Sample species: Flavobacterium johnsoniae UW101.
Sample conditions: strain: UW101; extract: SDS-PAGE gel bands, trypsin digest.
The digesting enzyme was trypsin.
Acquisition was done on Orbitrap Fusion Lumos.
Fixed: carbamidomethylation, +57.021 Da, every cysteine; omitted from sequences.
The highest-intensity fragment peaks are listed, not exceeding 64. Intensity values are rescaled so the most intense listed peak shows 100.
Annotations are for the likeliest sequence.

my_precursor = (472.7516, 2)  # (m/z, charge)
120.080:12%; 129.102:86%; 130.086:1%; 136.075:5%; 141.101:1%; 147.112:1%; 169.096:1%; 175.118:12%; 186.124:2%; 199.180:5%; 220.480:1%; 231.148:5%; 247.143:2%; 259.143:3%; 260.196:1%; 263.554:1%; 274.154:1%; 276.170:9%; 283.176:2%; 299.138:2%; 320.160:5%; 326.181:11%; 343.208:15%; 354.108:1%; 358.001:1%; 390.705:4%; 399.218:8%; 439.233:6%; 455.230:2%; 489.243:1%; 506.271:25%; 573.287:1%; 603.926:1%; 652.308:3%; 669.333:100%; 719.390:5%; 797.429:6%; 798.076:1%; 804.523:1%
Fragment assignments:
- imm(F), 120.08
- imm(Y), 136.08
- int. PA-CO, 141.10
- int. PA, 169.10
- y1, 175.12
- b2-NH3, 259.14
- b2, 276.17
- y3-NH3, 326.18
- y3, 343.21
- y6-NH3^2+, 390.71
- y6^2+, 399.22
- b3, 439.23
- int. KYY, 455.23
- y4-NH3, 489.24
- y4, 506.27
- y5-NH3, 652.31
- y5, 669.33
- y6, 797.43
Putative peptide: FKYYPAR
Match confidence: very high
Theoretical neutral mass: 943.4916 Da
Intensity explained: 64%
Bonds covered: 5 of 6
Precursor neutral mass: 943.489 Da
Stretches of unproven order: P5-A6